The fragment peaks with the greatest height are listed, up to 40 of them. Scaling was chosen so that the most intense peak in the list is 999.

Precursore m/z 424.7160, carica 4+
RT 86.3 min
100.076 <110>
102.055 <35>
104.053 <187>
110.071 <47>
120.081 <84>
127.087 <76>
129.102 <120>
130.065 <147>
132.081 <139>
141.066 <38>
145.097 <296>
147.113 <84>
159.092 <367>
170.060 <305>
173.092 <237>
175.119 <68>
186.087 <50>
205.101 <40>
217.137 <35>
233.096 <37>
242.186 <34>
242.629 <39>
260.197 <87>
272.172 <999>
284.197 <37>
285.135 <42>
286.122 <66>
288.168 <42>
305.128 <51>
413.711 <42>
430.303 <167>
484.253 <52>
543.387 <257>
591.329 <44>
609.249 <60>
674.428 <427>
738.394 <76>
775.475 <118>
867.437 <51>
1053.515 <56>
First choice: WANWEFHLKPDPR
Estimated probability: 90%
Elemental formula: C81H110N22O19; Error: +1.8 ppm; Matched intensity: 33%; Backbone bonds with an ion: 4 of 12; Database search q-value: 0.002; Stretches of unproven order: W1-F6, H7-K9, P10-D11
Peak labels: Imm-E (102.055) | Imm-H (110.071) | Imm-F (120.081) | Imm-W (159.092) | y1 (175.119) | y4++ (242.629) | y2 (272.172) | y7+++ (288.168) | y4 (484.253)

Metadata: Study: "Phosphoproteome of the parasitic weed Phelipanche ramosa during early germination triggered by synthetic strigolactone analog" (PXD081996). The study examines protein phosphorylation changes in conditioned seeds of the root parasitic weed branched broomrape during early germination induced by the synthetic strigolactone analog rac-GR24. Conditioned seeds were treated with GR24 or water for 30 min and 6 h, and peptides before and after phosphopeptide enrichment were profiled. Only one run is deposited here. The sample: organism: Phelipanche ramosa; material: seeds. Digestion of the proteins employed trypsin. How were the spectra acquired? On Orbitrap Exploris 240, using HCD.